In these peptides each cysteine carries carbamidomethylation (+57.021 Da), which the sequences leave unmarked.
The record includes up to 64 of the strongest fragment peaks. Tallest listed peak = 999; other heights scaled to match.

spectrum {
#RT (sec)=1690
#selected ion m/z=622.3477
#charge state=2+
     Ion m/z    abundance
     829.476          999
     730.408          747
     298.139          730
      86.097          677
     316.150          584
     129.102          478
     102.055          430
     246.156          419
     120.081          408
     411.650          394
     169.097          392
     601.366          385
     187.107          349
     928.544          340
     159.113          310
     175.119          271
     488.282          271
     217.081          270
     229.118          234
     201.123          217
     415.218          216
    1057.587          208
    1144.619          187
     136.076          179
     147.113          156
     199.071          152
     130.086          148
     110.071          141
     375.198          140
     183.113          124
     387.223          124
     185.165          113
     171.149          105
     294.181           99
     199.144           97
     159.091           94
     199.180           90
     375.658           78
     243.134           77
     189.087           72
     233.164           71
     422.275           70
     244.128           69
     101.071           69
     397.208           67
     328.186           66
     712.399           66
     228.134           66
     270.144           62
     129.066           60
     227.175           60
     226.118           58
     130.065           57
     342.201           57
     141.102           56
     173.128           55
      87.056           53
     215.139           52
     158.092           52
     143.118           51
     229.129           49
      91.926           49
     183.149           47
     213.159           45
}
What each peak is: 175.119 y1, 246.156 y2, 375.198 y3, 488.282 y4, 601.366 y5, 730.408 y6, 829.476 y7, 928.544 y8, 1057.587 y9, 1144.619 y10, 187.107 b2, 316.150 b3, 415.218 b4, 158.092 y1-NH3, 229.129 y2-NH3, 712.399 y6-H2O, 169.097 b2-H2O, 298.139 b3-H2O, 397.208 b4-H2O, 159.113 a2, 387.223 a4, 171.149 internal VV-CO, 189.087 internal SE-CO, 199.071 internal SE-H2O, 199.144 internal VV, 199.180 internal II-CO, 201.123 internal EV-CO, 215.139 internal EI-CO, 217.081 internal SE, 227.175 internal II, 229.118 internal EV, 243.134 internal EI, 328.186 internal EVV, 342.201 internal VEI, 86.097 imm. L/I, 102.055 imm. E
Putative peptide: VSEVVEIIEAR - near certain, 99%
Elemental formula: C54H94N14O19; Calculated monoisotopic mass: 1242.6820 Da; Mass error: -0.9 ppm; Share of listed intensity explained: 74%; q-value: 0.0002; Protein: Cell division protein FtsA (ftsA, A3DCK3); Organism: Acetivibrio thermocellus; Precursor neutral mass: 1242.681 Da; Order taken from the database: none

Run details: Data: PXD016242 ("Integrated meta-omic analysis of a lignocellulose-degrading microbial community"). Experimental condition: organism: SEM1b microbial consortium (Ruminiclostridium thermocellum, Coprothermobacter proteolyticus, Methanothermobacter thermautotrophicus and others); material: cells from culture; medium: spruce cellulose medium; time: 13 h. Protease for the digest: trypsin. Instrument: Q Exactive; fragmentation: HCD.